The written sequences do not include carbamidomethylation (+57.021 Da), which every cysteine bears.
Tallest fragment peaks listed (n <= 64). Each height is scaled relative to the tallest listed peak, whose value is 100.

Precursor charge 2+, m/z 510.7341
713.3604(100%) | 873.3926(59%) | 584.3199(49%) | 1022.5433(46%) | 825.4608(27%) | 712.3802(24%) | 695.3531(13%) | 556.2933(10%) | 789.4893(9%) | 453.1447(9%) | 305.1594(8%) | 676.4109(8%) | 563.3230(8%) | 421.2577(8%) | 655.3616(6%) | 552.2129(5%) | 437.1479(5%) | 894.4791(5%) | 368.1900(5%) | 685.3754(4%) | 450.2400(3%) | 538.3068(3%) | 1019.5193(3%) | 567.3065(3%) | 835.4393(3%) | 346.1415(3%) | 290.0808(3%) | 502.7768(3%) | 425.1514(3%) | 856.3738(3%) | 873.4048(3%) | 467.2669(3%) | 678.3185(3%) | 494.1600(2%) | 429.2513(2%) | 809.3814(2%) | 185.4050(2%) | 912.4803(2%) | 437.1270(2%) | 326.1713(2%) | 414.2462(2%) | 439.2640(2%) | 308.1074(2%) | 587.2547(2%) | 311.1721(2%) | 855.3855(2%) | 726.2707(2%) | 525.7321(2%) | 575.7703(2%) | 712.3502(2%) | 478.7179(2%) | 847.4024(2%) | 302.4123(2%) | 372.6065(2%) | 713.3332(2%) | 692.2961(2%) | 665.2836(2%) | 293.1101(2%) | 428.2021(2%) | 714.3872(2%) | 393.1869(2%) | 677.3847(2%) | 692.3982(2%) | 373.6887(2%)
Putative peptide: FCEYVFR - probable, 95%
Formula: C48H65N11O12S; Theoretical neutral mass: 1019.4535 Da; Precursor mass error: +0.2 ppm; Share of listed intensity explained: 53%; Cleavages seen: 4 of 6; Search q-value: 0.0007; Order not shown by the fragments: V5-R7
Marked peaks:
713.3604(100%) (y5) | 873.3926(59%) (y6) | 584.3199(49%) (y4) | 1022.5433(46%) (?) | 825.4608(27%) (?) | 712.3802(24%) (?) | 695.3531(13%) (y5-H2O) | 556.2933(10%) (?) | 789.4893(9%) (?) | 453.1447(9%) (internal CEY) | 305.1594(8%) (y2-NH3) | 676.4109(8%) (?) | 563.3230(8%) (?) | 421.2577(8%) (y3) | 655.3616(6%) (?) | 552.2129(5%) (internal CEYV) | 437.1479(5%) (b3) | 894.4791(5%) (?) | 368.1900(5%) (?) | 685.3754(4%) (?) | 450.2400(3%) (?) | 538.3068(3%) (?) | 1019.5193(3%) (?) | 567.3065(3%) (?) | 835.4393(3%) (?) | 346.1415(3%) (?) | 290.0808(3%) (internal CE) | 502.7768(3%) (?) | 425.1514(3%) (?) | 856.3738(3%) (y6-NH3) | 873.4048(3%) (?) | 467.2669(3%) (?) | 678.3185(3%) (?) | 494.1600(2%) (?) | 429.2513(2%) (?) | 809.3814(2%) (?) | 185.4050(2%) (?) | 912.4803(2%) (?) | 437.1270(2%) (?) | 326.1713(2%) (?) | 414.2462(2%) (?) | 439.2640(2%) (?) | 308.1074(2%) (b2) | 587.2547(2%) (?) | 311.1721(2%) (?) | 855.3855(2%) (y6-H2O) | 726.2707(2%) (?) | 525.7321(2%) (?) | 575.7703(2%) (?) | 712.3502(2%) (?) | 478.7179(2%) (?) | 847.4024(2%) (?) | 302.4123(2%) (?) | 372.6065(2%) (?) | 713.3332(2%) (?) | 692.2961(2%) (?) | 665.2836(2%) (?) | 293.1101(2%) (?) | 428.2021(2%) (y6-H2O 2+) | 714.3872(2%) (?) | 393.1869(2%) (?) | 677.3847(2%) (?) | 692.3982(2%) (?) | 373.6887(2%) (?)

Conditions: The analysed material came from Adineta vaga. Sample conditions: material: whole animal soluble protein extract. Enzymatic digestion was performed using trypsin. Run on timsTOF Pro.